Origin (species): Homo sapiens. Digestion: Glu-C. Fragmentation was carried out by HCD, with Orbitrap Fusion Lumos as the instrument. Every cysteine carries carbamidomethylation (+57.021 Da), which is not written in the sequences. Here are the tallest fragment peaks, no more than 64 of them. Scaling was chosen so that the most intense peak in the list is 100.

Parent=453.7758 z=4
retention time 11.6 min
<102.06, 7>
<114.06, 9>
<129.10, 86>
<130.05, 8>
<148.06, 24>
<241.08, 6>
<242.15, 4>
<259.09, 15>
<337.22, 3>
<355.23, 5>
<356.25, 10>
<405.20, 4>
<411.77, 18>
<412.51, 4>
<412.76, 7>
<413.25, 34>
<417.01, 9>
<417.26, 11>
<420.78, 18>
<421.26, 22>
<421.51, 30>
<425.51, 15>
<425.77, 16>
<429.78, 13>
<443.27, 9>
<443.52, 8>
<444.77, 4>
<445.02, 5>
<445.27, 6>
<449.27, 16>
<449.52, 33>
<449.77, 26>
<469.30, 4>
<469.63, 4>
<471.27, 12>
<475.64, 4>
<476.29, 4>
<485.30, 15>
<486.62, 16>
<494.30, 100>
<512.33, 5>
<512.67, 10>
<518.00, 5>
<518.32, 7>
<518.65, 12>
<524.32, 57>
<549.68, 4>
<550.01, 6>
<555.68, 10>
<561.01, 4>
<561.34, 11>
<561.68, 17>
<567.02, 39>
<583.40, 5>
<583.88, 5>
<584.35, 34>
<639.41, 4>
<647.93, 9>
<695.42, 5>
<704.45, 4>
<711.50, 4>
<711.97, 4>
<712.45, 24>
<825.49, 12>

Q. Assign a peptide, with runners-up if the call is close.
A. (ac)-AKIKARDLRGKKKEE
Certainty: near certain
Runners-up: none

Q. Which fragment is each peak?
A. 148.06 is y1, 405.20 is y3, 494.30 is y8++, 486.62 is y12+++, 524.32 is y13+++, 567.02 is y14+++, 425.51 is y14++++, 114.06 is b1, 242.15 is b2, 355.23 is b3, 825.49 is b7, 413.25 is b7++, 704.45 is b12++, 512.67 is b13+++, 555.68 is b14+++, 130.05 is y1-H2O, 259.09 is y2-H2O, 485.30 is y8-H2O++, 337.22 is b3-H2O, 449.27 is precursor-H2O++++, 449.52 is precursor-NH3++++, 471.27 is KARD internal, 102.06 is E immonium, 425.77 is y14++++ 13C, 449.77 is precursor-NH3++++ 13C